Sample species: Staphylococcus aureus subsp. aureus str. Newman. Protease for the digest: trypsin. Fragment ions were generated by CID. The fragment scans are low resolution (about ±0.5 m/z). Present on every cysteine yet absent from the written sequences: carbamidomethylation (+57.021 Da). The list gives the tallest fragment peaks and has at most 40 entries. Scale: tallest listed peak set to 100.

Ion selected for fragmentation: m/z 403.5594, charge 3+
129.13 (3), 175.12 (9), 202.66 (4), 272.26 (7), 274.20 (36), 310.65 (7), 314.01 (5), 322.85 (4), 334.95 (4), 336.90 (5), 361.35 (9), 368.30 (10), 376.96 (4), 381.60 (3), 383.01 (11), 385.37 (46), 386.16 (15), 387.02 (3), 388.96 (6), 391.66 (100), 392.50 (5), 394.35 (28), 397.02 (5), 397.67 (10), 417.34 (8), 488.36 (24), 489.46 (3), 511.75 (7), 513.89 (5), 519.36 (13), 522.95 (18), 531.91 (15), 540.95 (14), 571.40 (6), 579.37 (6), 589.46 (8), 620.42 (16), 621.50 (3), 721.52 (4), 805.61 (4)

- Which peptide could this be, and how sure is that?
  RIFATTDKEK (0.99)

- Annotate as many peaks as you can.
  b7-H2O 2+ (394.35) | b4 (488.36) | b9-H2O 2+ (522.95) | y5 (620.42) | b9 2+ (531.91) | y4 (519.36) | parent-H2O 3+ (397.67) | y6 2+ (361.35) | b3 (417.34) | b5 (589.46) | y5 2+ (310.65) | b5-H2O (571.40) | b6-H2O 2+ (336.90) | y3 2+ (202.66) | b7 (805.61) | y6 (721.52) | b4 13C (489.46) | y5 13C (621.50)

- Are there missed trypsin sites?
  Yes; the enzyme missed 2, after R1 and K8.